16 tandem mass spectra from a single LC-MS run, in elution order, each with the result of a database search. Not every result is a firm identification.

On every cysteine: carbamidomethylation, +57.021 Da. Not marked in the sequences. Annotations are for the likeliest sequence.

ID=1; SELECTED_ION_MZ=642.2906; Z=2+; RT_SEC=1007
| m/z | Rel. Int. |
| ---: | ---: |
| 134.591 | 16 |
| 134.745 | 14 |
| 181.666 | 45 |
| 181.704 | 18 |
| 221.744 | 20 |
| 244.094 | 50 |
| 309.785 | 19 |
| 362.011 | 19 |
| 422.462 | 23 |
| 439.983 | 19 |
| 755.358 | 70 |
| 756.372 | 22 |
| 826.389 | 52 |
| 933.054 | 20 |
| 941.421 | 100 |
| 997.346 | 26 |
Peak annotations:
y7 755.358
y8 826.389
y9 941.421
b3 244.094
Proposed sequence: GADVDAGGSQHNR
ID confidence: 90%

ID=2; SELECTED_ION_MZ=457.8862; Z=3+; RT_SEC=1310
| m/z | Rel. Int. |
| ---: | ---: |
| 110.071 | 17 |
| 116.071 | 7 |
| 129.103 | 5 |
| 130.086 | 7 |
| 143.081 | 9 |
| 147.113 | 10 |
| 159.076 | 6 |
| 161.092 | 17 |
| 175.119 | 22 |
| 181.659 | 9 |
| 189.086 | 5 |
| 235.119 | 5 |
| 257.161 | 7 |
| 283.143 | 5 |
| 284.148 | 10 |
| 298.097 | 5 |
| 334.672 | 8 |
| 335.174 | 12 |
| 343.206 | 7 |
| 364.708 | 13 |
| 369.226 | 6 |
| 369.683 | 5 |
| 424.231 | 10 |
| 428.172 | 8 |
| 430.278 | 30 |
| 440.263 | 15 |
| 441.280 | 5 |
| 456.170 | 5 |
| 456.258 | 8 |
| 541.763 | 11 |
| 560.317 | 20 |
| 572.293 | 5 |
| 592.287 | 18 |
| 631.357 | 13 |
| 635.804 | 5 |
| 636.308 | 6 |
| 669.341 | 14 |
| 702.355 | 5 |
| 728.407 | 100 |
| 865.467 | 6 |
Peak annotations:
y1 175.119
y6 560.317
y7 631.357
y8 728.407
y8^2 364.708
y9 865.467
y11^2 541.763
y12^2 592.287
y13^2 635.804
b2 189.086
y2-NH3 257.161
y9-H2O^2 424.231
a2 161.092
internal-TG 159.076
internal-HP 235.119
internal-PAGG 283.143
internal-CH 298.097
internal-TGCH 456.170
imm(H) 110.071
y13^2 isotope 636.308
Proposed sequence: TSTGCHPAGGATVR
ID confidence: 99%

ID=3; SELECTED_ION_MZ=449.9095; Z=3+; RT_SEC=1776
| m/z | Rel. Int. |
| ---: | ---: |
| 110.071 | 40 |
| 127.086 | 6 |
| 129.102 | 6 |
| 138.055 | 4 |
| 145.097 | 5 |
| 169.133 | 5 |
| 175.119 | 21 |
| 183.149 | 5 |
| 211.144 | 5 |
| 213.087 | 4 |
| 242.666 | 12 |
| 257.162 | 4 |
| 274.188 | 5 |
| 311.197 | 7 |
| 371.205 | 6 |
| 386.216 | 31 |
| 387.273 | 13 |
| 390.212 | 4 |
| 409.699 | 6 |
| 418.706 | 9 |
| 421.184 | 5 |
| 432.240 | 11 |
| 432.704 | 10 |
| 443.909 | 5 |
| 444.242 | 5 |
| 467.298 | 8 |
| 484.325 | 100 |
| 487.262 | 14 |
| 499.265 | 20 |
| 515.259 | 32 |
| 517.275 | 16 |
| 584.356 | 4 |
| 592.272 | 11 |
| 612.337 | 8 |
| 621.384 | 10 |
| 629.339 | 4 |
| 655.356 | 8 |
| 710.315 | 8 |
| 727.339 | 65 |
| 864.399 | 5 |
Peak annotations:
y1 175.119
y2 274.188
y3 387.273
y4 484.325
y4^2 242.666
y5 621.384
y5^2 311.197
b4 386.216
b5 515.259
b7 727.339
b8 864.399
b8^2 432.704
y2-NH3 257.162
y4-NH3 467.298
b7-NH3 710.315
a5 487.262
prec-H2O^3 443.909
internal-PL-CO 183.149
internal-PL 211.144
internal-PD 213.087
imm(H) 110.071
prec-H2O^3 isotope 444.242
Proposed sequence: RAGTEPDHPLVR
ID confidence: 99%

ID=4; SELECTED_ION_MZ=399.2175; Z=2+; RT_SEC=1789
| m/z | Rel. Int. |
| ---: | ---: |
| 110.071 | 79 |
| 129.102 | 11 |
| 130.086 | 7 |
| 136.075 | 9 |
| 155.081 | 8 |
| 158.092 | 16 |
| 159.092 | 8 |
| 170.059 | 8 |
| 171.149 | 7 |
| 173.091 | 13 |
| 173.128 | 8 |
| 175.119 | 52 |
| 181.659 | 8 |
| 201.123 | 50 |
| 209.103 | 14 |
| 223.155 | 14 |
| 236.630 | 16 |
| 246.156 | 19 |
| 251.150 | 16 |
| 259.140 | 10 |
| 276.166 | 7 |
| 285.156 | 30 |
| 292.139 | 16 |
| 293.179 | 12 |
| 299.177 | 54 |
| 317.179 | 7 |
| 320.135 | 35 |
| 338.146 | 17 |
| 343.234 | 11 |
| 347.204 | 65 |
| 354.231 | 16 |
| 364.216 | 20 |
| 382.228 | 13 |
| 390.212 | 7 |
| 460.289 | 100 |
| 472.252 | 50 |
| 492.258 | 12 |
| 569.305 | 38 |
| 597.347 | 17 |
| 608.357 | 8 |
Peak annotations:
y1 175.119
y2 246.156
b2 173.091
y1-NH3 158.092
b2-H2O 155.081
prec-H2O^2 390.212
Proposed sequence: TAPGQPAR
ID confidence: 85%
Alternative assignments: anything else 15%

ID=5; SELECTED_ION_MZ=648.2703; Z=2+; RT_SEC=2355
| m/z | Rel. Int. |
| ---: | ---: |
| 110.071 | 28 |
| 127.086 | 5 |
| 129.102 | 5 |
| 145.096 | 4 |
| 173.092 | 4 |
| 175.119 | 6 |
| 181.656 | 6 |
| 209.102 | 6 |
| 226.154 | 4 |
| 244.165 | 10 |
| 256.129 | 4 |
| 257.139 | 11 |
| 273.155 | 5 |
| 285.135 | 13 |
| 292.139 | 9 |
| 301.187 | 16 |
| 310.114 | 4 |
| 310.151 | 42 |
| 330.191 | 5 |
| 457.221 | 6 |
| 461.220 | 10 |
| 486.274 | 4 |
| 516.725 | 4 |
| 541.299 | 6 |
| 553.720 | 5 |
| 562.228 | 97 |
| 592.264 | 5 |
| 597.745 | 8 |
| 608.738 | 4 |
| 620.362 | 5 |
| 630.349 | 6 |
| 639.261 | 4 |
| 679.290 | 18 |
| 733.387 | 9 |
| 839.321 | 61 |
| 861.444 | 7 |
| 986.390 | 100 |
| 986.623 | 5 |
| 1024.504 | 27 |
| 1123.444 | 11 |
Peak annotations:
y2 244.165
y3 301.187
y4 461.220
y5 592.264
y6 679.290
y7 839.321
y8 986.390
y9 1123.444
y9^2 562.228
y10^2 597.745
b2 173.092
b3 310.151
b4 457.221
y1-H2O 129.102
y2-H2O 226.154
y9-NH3^2 553.720
b3-H2O 292.139
a2 145.096
prec-H2O^2 639.261
internal-AH 209.102
internal-HF-CO 257.139
internal-HF 285.135
imm(H) 110.071
Proposed sequence: TAHFCSMCGPK
ID confidence: 99%

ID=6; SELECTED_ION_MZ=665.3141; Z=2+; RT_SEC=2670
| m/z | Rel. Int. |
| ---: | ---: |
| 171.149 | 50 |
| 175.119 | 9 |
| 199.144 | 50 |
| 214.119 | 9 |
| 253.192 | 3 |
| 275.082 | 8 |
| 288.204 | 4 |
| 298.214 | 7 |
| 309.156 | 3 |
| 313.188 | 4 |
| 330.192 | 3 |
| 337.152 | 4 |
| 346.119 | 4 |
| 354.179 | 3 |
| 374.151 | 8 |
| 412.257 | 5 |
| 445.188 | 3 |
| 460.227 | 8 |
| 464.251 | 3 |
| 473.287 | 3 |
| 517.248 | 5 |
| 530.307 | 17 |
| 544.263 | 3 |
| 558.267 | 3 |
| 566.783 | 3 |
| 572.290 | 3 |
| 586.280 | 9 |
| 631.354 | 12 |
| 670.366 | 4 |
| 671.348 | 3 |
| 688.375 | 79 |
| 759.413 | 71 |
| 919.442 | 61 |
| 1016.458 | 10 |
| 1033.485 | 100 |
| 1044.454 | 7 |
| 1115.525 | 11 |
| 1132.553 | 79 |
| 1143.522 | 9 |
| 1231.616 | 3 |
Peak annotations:
y1 175.119
y11^2 586.280
Proposed sequence: SAPSDAGFHVGER
ID confidence: 60%
Alternative assignments: anything else 40%
Probable co-eluting peptide: VVVNCAGTGNAIR, charge 2, m/z 665.85; its peaks: b2 199.144, y2 288.204, b3 298.214, b4 412.257, y5 530.307, b5 572.290, y6 631.354, y7 688.375, y8 759.413, y9 919.442, y10 1033.485, y11 1132.553, y12 1231.616

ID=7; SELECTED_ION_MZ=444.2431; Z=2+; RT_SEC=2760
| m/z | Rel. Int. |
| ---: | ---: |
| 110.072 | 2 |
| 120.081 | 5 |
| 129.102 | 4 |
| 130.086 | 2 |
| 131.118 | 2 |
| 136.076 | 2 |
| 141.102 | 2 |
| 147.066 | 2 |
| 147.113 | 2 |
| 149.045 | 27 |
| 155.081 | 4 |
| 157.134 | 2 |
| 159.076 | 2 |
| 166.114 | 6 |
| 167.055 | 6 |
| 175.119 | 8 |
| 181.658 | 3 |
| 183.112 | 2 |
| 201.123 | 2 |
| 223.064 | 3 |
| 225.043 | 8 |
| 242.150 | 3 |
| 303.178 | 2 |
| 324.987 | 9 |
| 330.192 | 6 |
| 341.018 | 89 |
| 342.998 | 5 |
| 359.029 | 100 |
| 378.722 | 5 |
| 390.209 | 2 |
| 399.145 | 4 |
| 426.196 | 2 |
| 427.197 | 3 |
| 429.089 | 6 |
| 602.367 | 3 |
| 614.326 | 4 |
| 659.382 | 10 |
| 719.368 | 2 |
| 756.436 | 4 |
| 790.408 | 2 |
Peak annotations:
y1 175.119
y6 602.367
y7 659.382
y7^2 330.192
y8 756.436
y8^2 378.722
Proposed sequence: MPGGGIVTR
ID confidence: 90%

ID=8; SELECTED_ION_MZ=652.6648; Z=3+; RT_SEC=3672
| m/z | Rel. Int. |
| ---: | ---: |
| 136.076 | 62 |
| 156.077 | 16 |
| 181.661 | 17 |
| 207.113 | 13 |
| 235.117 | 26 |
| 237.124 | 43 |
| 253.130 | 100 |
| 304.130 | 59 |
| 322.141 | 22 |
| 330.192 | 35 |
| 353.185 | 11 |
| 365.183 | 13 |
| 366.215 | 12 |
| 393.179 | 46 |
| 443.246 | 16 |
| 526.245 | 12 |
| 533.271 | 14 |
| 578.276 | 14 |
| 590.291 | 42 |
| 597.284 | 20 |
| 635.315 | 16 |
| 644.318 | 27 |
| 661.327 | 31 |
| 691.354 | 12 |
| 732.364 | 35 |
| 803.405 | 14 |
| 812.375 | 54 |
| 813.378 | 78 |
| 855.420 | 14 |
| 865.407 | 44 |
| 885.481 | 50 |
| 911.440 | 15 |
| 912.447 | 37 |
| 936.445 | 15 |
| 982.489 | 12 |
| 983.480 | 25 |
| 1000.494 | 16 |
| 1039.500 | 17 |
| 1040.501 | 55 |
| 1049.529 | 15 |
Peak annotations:
y5 533.271
y6 590.291
y7 661.327
y8 732.364
y9 803.405
Proposed sequence: AGLVQAGASPTEAAAAGTEAGR
ID confidence: 60%
Alternative assignments: anything else 40%
Probable co-eluting peptide: TYGGAYIAMNSR, charge 2, m/z 652.31; its peaks: b3 322.141, y5 578.276, y6 691.354, y10 1039.500

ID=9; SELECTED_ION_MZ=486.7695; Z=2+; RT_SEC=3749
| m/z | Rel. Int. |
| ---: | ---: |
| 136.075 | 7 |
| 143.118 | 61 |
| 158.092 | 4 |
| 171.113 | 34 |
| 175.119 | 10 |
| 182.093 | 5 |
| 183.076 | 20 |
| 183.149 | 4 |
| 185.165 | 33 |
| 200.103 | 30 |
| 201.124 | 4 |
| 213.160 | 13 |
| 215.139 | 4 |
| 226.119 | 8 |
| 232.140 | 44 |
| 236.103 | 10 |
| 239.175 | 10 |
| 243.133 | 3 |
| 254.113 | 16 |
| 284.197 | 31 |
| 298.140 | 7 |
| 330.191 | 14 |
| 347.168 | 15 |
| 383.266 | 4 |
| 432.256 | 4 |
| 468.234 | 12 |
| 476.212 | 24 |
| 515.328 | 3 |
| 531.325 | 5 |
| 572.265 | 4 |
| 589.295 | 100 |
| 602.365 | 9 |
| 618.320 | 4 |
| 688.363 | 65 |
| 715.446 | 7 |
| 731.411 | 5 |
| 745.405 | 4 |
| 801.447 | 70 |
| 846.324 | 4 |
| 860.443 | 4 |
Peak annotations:
y1 175.119
y2 232.140
y4 432.256
y5 531.325
y6 602.365
y7 715.446
y1-NH3 158.092
Proposed sequence: CPIAVLSGR
ID confidence: 90%
Probable co-eluting peptide: AVLVLEDGR, charge 2, m/z 486.28; its peaks: b2 171.113, b3 284.197, y3 347.168, b4 383.266, y4 476.212, y5 589.295, y6 688.363, y7 801.447

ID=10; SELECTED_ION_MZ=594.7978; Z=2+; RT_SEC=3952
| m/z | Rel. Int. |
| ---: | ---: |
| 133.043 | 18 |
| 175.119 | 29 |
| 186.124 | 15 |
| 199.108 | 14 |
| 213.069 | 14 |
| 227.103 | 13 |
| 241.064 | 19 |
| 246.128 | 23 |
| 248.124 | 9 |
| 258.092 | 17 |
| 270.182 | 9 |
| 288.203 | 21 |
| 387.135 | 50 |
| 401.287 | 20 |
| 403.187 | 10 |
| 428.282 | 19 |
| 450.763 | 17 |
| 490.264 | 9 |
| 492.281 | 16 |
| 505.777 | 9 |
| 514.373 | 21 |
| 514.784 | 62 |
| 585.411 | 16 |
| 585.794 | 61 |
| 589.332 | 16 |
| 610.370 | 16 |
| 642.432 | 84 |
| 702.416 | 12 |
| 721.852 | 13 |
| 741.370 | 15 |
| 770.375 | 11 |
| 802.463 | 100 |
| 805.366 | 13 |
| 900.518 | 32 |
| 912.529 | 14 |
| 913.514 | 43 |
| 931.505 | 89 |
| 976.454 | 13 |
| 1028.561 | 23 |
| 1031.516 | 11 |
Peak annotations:
y1 175.119
y2 288.203
y3 401.287
y4 514.373
y5 585.411
y6 642.432
y7 802.463
y8 931.505
y9 1028.561
y9^2 514.784
b2 258.092
b3 387.135
y9-H2O^2 505.777
a1 133.043
prec-H2O^2 585.794
internal-PE-CO 199.108
internal-PE 227.103
Proposed sequence: CPECGAILLR
ID confidence: 99%

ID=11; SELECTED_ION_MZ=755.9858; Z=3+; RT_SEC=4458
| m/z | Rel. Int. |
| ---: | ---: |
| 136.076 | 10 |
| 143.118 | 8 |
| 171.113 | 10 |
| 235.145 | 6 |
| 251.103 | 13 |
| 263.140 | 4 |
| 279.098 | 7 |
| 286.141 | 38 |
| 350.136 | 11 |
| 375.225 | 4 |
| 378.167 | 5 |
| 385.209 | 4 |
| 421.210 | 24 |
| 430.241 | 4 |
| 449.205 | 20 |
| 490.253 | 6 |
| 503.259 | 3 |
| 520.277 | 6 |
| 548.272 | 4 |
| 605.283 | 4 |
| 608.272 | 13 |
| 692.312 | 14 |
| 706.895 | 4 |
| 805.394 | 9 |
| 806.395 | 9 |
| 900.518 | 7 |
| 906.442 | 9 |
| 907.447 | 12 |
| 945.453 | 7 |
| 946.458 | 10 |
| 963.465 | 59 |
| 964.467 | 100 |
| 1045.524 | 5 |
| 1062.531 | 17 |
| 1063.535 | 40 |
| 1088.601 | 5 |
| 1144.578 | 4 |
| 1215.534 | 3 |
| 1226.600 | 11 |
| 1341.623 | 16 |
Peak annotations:
y4 430.241
imm(Y) 136.076
Proposed sequence: TNMDEFAMGSSTENSAYGPTR
ID confidence: 60%
Alternative assignments: anything else 40%
Probable co-eluting peptide: VADYVGTLSDDVEK, charge 2, m/z 755.87; its peaks: b2 171.113, b3 286.141, y3 375.225, b4 449.205, y4 490.253, b5 548.272, y6 692.312, y7 805.394, y8 906.442, y9 963.465, y10 1062.531

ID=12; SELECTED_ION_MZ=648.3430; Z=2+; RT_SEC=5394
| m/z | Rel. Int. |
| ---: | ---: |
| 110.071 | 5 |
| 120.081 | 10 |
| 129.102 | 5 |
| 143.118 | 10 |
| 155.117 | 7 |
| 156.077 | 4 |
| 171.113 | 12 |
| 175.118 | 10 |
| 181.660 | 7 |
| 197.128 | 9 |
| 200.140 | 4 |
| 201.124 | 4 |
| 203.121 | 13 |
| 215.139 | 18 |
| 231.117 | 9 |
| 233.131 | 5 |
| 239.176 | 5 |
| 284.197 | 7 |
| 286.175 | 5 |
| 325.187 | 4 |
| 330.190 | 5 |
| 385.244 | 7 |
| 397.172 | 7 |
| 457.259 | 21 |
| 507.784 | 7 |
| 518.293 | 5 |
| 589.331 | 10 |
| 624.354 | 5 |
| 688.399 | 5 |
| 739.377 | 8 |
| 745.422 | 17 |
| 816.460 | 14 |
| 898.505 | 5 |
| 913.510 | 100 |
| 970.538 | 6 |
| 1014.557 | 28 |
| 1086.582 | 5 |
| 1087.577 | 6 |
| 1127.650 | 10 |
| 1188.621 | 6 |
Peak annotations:
y1 156.077
y7 739.377
b2 231.117
b3 330.190
a2 203.121
imm(H) 110.071
Proposed sequence: VMVNIIEQAAAH
ID confidence: 90%

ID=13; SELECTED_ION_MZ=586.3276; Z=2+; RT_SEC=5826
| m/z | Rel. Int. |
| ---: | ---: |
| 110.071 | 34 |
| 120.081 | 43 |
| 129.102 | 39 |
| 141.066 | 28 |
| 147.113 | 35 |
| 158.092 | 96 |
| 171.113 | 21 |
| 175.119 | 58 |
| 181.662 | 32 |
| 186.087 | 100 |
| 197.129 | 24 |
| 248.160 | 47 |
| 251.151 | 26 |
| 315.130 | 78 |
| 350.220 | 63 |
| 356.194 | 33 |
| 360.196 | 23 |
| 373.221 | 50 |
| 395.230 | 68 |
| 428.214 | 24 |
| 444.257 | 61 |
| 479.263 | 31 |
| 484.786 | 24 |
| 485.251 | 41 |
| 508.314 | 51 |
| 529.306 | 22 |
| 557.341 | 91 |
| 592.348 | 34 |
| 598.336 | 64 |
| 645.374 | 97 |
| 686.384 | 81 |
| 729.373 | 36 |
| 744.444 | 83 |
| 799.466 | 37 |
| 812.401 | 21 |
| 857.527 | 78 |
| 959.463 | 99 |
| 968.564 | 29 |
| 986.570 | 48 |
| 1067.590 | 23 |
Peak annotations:
y1 147.113
y2 248.160
y3 395.230
y4 508.314
y5 645.374
y6 744.444
y7 857.527
y8 986.570
y9^2 529.306
b2 186.087
b3 315.130
b4 428.214
y1-H2O 129.102
y8-H2O 968.564
y8-H2O^2 484.786
a2 158.092
internal-HI 251.151
internal-LVH 350.220
internal-ELVH 479.263
imm(H) 110.071
imm(F) 120.081
Proposed sequence: NAELVHIFTK
ID confidence: 99%

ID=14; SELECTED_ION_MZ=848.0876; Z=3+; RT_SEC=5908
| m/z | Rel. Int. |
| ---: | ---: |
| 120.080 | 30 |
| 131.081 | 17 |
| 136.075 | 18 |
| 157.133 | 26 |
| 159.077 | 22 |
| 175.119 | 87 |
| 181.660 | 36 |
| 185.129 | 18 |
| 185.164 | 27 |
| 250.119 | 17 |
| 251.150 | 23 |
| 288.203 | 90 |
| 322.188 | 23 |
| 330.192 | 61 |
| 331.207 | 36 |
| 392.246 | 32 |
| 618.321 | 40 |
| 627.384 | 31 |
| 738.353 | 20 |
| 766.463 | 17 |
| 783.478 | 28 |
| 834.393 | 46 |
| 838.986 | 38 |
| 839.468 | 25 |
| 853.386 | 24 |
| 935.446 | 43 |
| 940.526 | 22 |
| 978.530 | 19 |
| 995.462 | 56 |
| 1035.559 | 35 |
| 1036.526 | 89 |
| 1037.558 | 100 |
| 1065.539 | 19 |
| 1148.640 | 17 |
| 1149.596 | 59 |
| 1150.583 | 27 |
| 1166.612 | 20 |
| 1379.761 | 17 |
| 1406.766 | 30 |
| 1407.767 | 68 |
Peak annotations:
y1 175.119
y3 331.207
y6 618.321
y8 834.393
y9 935.446
b2 251.150
b3 322.188
b9 995.462
Proposed sequence: LHAVLDDCAPSTILTTTDSAEGVR
ID confidence: 90%

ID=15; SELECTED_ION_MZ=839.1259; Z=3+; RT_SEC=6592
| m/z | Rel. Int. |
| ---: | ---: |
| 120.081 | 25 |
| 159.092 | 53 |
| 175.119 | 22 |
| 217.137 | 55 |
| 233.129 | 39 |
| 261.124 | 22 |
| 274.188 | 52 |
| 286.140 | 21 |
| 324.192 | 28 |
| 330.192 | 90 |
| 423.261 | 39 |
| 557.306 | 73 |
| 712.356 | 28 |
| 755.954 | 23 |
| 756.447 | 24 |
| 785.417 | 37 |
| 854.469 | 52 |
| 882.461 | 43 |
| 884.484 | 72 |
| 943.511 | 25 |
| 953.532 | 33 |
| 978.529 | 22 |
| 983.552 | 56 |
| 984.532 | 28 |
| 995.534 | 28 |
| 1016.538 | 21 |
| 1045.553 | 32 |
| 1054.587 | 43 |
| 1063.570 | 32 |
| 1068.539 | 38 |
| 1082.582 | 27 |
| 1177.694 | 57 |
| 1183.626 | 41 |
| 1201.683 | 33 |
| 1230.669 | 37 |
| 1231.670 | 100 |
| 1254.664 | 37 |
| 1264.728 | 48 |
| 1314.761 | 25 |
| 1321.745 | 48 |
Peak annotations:
y7 854.469
y10 1177.694
y11 1314.761
y18^2 978.529
b12-H2O 1183.626
b20-NH3^2 1063.570
a2 217.137
Proposed sequence: MLTTLAAEAALDHPLLVERPEPK
ID confidence: 60%
Alternative assignments: anything else 40%
Probable co-eluting peptide: ADVAGPLAVVLDAPDVR, charge 2, m/z 839.46; its peaks: y1 175.119, y2 274.188, b3 286.140, y5 557.306, y7 785.417, y8 884.484, y9 983.552, y10 1054.587, y12 1264.728, y13 1321.745

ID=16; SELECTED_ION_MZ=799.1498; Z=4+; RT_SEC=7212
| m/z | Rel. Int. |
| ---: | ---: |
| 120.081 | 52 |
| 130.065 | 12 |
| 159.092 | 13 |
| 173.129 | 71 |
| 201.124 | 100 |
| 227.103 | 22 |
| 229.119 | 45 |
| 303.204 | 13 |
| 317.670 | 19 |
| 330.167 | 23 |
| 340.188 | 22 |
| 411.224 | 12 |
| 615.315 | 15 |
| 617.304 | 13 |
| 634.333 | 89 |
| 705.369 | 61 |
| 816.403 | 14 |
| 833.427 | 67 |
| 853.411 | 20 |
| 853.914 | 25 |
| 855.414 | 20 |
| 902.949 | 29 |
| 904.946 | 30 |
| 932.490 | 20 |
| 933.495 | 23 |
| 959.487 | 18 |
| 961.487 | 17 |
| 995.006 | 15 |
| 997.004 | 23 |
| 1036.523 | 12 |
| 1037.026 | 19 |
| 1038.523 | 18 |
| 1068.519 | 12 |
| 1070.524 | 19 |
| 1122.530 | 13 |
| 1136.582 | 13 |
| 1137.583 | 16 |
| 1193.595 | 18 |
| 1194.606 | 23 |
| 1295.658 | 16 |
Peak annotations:
y3 303.204
y14^2 853.411
y15^2 902.949
y16^2 959.487
y17^2 995.006
y18^2 1068.519
b2 201.124
b3 330.167
b20^2 1037.026
y18-CH4SO^2 1036.523
b4-H2O 411.224
a2 173.129
imm(W) 159.092
y14^2 isotope 853.914
Proposed sequence: TVEVTADAASIM[+15.9949]AIVADIERYPEWNEGVK
ID confidence: 90%

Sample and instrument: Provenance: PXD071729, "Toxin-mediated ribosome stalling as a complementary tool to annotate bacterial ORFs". Source species: Mycobacterium tuberculosis H37Rv. Digest: trypsin. Acquired on Orbitrap Eclipse.